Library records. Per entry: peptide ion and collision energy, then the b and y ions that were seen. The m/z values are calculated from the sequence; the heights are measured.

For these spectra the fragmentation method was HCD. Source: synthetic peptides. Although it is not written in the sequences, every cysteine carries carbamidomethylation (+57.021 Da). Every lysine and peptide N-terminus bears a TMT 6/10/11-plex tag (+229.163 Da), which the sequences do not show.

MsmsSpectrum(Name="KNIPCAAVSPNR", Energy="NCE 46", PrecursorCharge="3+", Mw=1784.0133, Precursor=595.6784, ions=[(175.119, 53, "y1"), (289.162, 3, "y2"), (294.218, 38, "b1^2"), (351.239, 100, "b2^2"), (386.215, 25, "y3"), (407.781, 37, "b3^2"), (456.308, 3, "b4^2"), (473.247, 23, "y4"), (536.323, 34, "b5^2"), (571.841, 23, "b6^2"), (587.428, 19, "b1"), (607.360, 13, "b7^2"), (643.352, 15, "y6"), (701.471, 34, "b2"), (714.389, 18, "y7"), (874.420, 17, "y8"), (971.473, 36, "y9"), (1084.557, 3, "y10"), (1198.600, 3, "y11")])

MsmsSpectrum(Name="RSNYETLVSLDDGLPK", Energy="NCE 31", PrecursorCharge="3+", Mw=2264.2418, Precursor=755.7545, ions=[(237.168, 12, "y2^2"), (376.276, 13, "y1"), (440.230, 5, "b5^2"), (473.328, 100, "y2"), (490.754, 12, "b6^2"), (547.296, 31, "b7^2"), (586.413, 4, "y3"), (596.830, 30, "b8^2"), (640.346, 26, "b9^2"), (643.434, 20, "y4"), (696.888, 5, "b10^2"), (750.410, 10, "b4"), (754.401, 24, "b11^2"), (758.461, 13, "y5"), (811.915, 30, "b12^2"), (840.426, 38, "b13^2"), (873.488, 20, "y6"), (879.452, 3, "b5"), (896.980, 24, "y14^2"), (945.494, 2, "b15^2"), (980.500, 4, "b6"), (986.572, 6, "y7"), (1073.604, 17, "y8"), (1093.584, 9, "b7"), (1172.672, 4, "y9"), (1192.652, 7, "b8"), (1279.684, 5, "b9"), (1392.768, 1, "b10"), (1622.822, 1, "b12"), (1679.844, 2, "b13"), (1792.928, 1, "b14")])

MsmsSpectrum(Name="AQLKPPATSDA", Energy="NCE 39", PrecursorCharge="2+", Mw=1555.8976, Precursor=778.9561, ions=[(205.082, 4, "y2"), (292.114, 2, "y3"), (301.207, 40, "b1"), (393.162, 3, "y4"), (429.266, 59, "b2"), (498.834, 13, "b5^2"), (542.350, 37, "b3"), (547.360, 1, "b6^2"), (561.251, 14, "y6"), (582.879, 25, "b7^2"), (633.403, 14, "b8^2"), (658.304, 100, "y7"), (676.919, 5, "b9^2"), (734.432, 24, "b10^2"), (899.608, 21, "b4"), (1015.562, 7, "y8"), (1128.646, 1, "y9"), (1256.705, 1, "y10")])

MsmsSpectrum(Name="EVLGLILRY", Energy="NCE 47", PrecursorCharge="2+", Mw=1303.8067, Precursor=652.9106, ions=[(182.081, 1, "y1"), (338.182, 4, "y2"), (359.213, 38, "b1"), (451.266, 3, "y3"), (458.281, 28, "b2"), (564.350, 1, "y4"), (571.365, 44, "b3"), (628.387, 100, "b4"), (677.434, 1, "y5"), (734.456, 6, "y6"), (741.471, 52, "b5"), (847.540, 6, "y7"), (854.555, 10, "b6"), (946.608, 8, "y8")])

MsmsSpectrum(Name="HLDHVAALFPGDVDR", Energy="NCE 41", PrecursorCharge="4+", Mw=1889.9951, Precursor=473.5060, ions=[(175.119, 27, "y1"), (290.146, 3, "y2"), (298.174, 4, "b3^2"), (329.661, 10, "y6^2"), (366.703, 100, "b4^2"), (389.214, 22, "y3"), (416.237, 35, "b5^2"), (451.756, 46, "b6^2"), (480.313, 5, "b2"), (487.274, 16, "b7^2"), (504.241, 8, "y4"), (561.263, 34, "y5"), (595.340, 34, "b3"), (658.315, 23, "y6"), (732.399, 20, "b4")])

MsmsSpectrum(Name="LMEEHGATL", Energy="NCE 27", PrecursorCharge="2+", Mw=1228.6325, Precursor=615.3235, ions=[(233.150, 9, "y2"), (343.254, 1, "b1"), (361.208, 1, "y4"), (435.223, 24, "b5^2"), (463.734, 59, "b6^2"), (498.267, 5, "y5"), (499.252, 100, "b7^2"), (549.776, 70, "b8^2"), (603.337, 8, "b3"), (627.310, 3, "y6"), (732.380, 12, "b4"), (869.439, 7, "b5"), (926.460, 1, "b6"), (997.497, 1, "b7")])

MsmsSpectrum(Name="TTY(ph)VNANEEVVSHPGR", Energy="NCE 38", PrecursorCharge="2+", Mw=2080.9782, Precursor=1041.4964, ions=[(175.119, 38, "y1"), (329.193, 100, "y3"), (331.218, 42, "b1"), (432.266, 25, "b2"), (466.252, 33, "y4"), (553.284, 44, "y5"), (652.353, 17, "y6"), (675.295, 32, "b3"), (751.421, 21, "y7"), (774.364, 10, "b4"), (880.464, 20, "y8"), (888.407, 23, "b5"), (959.444, 21, "b6"), (1009.506, 14, "y9"), (1194.586, 15, "y11"), (1308.629, 16, "y12"), (1331.572, 9, "b9"), (1407.698, 15, "y13")])